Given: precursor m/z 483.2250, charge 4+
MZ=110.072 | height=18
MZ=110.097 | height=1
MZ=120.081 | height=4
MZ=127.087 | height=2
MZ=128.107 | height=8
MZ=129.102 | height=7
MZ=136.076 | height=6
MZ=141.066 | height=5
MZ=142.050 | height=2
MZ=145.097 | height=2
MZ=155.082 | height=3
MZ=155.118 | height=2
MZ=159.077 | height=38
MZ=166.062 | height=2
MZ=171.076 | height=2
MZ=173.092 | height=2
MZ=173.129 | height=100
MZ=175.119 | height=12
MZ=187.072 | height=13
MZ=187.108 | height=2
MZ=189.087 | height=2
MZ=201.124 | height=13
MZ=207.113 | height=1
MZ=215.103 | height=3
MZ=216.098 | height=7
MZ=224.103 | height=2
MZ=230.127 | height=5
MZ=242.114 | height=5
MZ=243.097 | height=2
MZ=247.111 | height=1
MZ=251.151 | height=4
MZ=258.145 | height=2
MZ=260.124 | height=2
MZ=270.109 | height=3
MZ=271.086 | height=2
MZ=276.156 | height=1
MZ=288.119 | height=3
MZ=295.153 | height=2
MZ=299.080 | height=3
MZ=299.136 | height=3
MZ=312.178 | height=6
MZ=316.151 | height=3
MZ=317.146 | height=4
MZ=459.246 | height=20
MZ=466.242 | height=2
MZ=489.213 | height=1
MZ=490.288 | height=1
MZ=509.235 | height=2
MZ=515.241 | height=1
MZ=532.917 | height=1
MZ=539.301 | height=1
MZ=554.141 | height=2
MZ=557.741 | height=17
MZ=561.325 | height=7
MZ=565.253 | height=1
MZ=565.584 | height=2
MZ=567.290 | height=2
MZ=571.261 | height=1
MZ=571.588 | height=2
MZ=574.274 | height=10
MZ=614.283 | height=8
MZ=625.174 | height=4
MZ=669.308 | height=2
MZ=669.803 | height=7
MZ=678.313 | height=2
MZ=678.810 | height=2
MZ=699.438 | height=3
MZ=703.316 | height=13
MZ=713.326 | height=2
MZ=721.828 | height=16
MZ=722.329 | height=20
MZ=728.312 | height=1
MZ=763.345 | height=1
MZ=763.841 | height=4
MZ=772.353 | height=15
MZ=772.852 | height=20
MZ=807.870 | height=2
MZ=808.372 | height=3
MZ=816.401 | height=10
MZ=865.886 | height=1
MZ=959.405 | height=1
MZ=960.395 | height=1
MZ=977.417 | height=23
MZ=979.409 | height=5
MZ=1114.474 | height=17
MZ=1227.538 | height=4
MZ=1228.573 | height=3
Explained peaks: 110.07 (imm H), 120.08 (imm F), 145.10 (AT-CO internal), 155.08 (AT-H2O internal), 159.08 (DA-CO internal), 171.08 (TS-H2O internal), 173.09 (AT internal), 173.13 (a2), 175.12 (y1), 187.07 (DA internal), 187.11 (VD-CO internal), 189.09 (TS internal), 201.12 (b2), 215.10 (VD internal), 230.13 (y3++), 242.11 (ATS-H2O internal), 251.15 (IH internal), 260.12 (ATS internal), 270.11 (DAT-H2O internal), 288.12 (DAT internal), 295.15 (y2-NH3), 312.18 (y2), 316.15 (b3), 459.25 (y3), 515.24 (y12+++), 557.74 (b10++), 574.27 (y4), 614.28 (b11++), 669.31 (y10-H2O++), 669.80 (b12-H2O++), 678.31 (y10++), 678.81 (b12++), 703.32 (y5), 721.83 (y11++), 722.33 (y11++ isotope), 763.35 (y12-H2O++), 763.84 (y12-NH3++), 772.35 (y12++), 772.85 (y12++ isotope), 807.87 (y13++), 808.37 (y13++ isotope), 816.40 (y6), 959.41 (y7-NH3), 1114.47 (b10)
Top hit: TVDATSQ(deam)IHC(cam)IEDFHR (high)
Intensity explained: 76%
Bond coverage: 11 of 15
From protein: Thyroid receptor-interacting protein 6 (TRIP6, Q15654)
Residues: 378-393
Species: Homo sapiens

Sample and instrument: Sample origin: Homo sapiens. Fragmentation | HCD.